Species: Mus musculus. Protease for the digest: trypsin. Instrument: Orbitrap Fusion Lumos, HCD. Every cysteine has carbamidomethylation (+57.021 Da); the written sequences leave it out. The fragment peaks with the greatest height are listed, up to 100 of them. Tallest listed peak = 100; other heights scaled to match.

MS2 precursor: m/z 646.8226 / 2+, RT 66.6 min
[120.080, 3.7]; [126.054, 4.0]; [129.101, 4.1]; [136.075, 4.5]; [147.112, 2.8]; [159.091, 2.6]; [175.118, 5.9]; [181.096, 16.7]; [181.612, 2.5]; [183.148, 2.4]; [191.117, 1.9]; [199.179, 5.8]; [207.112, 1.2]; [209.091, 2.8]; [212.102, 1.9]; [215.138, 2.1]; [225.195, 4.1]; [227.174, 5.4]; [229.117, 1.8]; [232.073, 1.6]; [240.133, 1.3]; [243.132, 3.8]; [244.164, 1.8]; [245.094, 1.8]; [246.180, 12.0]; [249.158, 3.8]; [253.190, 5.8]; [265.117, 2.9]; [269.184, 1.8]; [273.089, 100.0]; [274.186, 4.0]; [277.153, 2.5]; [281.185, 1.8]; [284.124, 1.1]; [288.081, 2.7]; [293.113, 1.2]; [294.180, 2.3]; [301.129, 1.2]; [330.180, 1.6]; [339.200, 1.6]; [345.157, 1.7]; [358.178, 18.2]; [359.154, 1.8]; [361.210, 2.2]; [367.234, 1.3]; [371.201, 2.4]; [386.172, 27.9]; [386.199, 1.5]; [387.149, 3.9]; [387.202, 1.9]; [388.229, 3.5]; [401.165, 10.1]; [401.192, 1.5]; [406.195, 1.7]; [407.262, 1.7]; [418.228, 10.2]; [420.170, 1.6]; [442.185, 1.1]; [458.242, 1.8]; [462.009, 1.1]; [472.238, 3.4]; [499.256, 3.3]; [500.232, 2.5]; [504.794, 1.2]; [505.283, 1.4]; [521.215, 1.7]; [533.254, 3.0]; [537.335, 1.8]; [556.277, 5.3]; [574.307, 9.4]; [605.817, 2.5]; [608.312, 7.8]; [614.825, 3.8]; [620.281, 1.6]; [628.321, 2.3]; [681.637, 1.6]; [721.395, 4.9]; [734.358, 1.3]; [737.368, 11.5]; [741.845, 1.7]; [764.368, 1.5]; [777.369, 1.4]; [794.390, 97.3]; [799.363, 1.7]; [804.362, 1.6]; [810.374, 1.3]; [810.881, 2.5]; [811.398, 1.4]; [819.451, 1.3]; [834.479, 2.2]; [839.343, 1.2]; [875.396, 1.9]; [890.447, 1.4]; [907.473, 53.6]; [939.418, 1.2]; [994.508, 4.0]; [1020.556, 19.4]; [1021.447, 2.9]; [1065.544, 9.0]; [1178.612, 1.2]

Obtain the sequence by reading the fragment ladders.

Neutral precursor mass: 1291.631 Da, from m/z 646.8226 at charge 2+.

Start at 19.018 (water plus a proton) and follow the y series from the C-terminus:
y1 175.118: +156.100 = R
y2 274.186: +99.068 = V
y3 388.229: +114.043 = N
y4 574.307: +186.078 = W
y5 737.368: +163.061 = Y
y6 794.390: +57.022 = G
y7 907.473: +113.083 = L/I
y8 1020.556: +113.083 = L/I
Last y -> MH+ (whole peptide): 272.08 = a stretch of undetermined residues

Reading the b ions from the N-terminus, with a proton (1.007) as the start:
b1 126.054: +125.047 = P with the terminal +27.99
b2 273.089: +147.035 = M(+15.99)
b3 386.172: +113.083 = L/I
b4 499.256: +113.084 = L/I
b5 556.277: +57.021 = G

Sequence matched: [+27.9949]-PM[+15.9949]ILGYWNVR (theoretical mass 1291.638 Da). Telling L from I takes more than these masses.

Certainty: fairly high, 85%
Fragment matches: 126.054 (b1), 136.075 (immonium Y), 159.091 (immonium W), 175.118 (y1), 199.179 (int IL-CO), 209.091 (b2-CH4SO), 227.174 (int IL), 245.094 (a2), 273.089 (b2), 274.186 (y2), 301.129 (int WN), 358.178 (a3), 371.201 (y3-NH3), 386.172 (b3), 388.229 (y3), 499.256 (b4), 521.215 (int GYWN), 556.277 (b5), 574.307 (y4), 614.825 (parent-CH4SO^2), 737.368 (y5), 777.369 (y6-NH3), 794.390 (y6), 890.447 (y7-NH3), 907.473 (y7), 1020.556 (y8)